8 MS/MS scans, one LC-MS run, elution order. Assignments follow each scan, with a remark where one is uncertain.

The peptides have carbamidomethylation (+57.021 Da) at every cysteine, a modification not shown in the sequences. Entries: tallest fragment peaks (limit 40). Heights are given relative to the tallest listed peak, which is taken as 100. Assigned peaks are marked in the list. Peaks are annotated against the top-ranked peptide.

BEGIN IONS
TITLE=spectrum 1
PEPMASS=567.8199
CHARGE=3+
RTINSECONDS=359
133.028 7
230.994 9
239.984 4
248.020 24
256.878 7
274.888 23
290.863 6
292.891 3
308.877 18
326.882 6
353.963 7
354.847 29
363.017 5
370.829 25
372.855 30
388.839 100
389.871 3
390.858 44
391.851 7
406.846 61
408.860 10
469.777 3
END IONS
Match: none found

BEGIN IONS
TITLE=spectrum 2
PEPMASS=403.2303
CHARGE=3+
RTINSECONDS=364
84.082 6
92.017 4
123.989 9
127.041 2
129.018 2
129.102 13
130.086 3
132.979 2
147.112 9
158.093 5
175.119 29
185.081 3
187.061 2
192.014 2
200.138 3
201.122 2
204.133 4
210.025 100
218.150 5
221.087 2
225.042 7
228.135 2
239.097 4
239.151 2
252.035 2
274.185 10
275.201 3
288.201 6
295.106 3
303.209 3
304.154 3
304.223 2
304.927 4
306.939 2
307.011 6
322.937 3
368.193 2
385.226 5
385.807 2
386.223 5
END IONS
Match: no peptide assigned

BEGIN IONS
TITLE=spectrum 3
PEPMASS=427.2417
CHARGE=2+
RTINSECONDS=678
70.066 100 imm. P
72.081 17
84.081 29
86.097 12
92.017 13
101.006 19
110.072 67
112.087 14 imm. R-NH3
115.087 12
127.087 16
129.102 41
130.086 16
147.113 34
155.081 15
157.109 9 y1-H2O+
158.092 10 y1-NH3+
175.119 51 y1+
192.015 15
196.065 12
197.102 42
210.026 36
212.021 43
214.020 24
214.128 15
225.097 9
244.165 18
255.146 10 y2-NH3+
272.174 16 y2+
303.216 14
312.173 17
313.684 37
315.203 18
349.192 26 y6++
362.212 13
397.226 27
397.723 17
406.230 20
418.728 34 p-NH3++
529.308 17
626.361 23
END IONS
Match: RPDRGPR (low)

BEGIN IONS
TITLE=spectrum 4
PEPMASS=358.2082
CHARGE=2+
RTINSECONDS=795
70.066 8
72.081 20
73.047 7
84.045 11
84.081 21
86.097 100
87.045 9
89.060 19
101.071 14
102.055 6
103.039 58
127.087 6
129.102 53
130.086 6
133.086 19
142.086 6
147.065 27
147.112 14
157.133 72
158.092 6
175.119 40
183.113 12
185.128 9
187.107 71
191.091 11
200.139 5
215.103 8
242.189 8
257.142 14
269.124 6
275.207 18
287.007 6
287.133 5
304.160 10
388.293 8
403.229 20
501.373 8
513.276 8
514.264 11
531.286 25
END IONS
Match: no confident match

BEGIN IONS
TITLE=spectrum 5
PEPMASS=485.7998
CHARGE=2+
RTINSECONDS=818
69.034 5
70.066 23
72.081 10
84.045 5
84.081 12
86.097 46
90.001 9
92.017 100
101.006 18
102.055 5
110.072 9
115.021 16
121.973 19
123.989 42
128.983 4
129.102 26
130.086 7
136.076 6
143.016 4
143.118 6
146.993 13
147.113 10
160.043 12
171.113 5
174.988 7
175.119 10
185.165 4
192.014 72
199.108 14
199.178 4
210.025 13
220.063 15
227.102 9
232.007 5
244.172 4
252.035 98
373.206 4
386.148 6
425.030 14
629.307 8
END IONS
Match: no reliable match

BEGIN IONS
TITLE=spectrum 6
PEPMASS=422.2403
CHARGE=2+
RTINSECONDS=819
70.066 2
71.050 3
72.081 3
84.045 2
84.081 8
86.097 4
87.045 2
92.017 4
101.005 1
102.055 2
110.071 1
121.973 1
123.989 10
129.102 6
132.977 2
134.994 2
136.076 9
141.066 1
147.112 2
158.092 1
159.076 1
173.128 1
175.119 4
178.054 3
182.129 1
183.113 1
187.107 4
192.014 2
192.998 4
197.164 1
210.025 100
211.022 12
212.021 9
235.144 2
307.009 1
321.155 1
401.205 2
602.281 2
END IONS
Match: unidentified

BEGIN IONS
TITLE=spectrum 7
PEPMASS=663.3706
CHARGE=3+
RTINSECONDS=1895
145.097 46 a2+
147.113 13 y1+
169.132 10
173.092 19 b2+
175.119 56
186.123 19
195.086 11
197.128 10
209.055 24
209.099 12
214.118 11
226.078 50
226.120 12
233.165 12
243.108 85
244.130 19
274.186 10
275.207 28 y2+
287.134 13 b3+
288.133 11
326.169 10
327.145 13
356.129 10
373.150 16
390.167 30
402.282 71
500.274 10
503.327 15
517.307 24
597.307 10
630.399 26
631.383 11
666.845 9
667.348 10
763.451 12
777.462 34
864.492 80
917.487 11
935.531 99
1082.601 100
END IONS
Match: TANVVAHGFTNLFILDKK (fairly high)

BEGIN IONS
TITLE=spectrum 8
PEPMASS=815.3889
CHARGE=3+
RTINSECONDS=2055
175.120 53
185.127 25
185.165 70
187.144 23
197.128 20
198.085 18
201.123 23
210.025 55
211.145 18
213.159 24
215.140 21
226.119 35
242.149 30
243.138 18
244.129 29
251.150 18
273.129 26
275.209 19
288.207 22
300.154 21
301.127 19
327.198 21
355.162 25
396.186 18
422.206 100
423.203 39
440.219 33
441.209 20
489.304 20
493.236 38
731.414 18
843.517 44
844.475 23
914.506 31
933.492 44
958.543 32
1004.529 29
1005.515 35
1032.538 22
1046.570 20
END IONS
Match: no confident match

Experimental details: Species of origin: Mus musculus. The study asks how diabetes changes the retinal proteome and O-glycoproteome in mice. Retinas from streptozotocin-induced diabetic and vehicle-treated control mice were taken 12 weeks after injection and analysed by global GeLC-MS/MS proteomics, with a separate O-glycan enriched workflow. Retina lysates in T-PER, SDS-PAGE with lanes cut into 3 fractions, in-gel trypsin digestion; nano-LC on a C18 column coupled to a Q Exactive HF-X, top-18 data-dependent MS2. Sample details: strain: C57BL/6J; material: retina; extract: global proteome (no glycan enrichment). Digestion of the proteins employed trypsin. Fragmentation type: HCD.